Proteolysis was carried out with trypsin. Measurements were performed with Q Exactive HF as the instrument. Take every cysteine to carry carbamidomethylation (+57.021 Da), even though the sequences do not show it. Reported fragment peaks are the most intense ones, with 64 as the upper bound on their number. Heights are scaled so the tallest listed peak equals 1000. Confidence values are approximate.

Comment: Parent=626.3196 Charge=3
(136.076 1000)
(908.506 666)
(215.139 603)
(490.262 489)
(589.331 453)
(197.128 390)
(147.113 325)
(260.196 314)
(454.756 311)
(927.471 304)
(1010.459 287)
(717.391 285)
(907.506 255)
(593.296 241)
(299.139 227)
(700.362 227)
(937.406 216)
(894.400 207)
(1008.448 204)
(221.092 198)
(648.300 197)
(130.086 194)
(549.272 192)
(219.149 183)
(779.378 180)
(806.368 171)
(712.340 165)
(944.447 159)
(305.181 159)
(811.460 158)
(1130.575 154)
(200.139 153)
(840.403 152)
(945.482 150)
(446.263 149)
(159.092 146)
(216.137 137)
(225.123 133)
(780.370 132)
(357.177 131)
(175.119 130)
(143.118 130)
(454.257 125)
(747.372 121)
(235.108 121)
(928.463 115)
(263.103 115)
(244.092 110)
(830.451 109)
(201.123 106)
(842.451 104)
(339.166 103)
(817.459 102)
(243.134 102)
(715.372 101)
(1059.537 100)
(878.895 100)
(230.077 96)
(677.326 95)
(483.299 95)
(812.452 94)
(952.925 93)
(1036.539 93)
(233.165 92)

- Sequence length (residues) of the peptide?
  19 residues long.

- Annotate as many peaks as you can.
  y1 147.11 | y3 305.18 | y5 490.26 | y6 589.33 | y7 717.39 | y10 1059.54 | y11 1130.58 | b4 357.18 | b7 648.30 | b8 747.37 | y1-NH3 130.09 | y7-NH3 700.36 | y8-H2O 812.45 | y9-NH3 928.46 | b4-H2O 339.17 | internal-DAG 244.09 | imm(Y) 136.08

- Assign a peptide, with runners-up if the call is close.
  AAVDAGYVANDLQVGQTGK (almost certain)

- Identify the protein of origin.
  Electron transfer flavoprotein subunit alpha (A0A7M7ISG8), residues 254 to 272.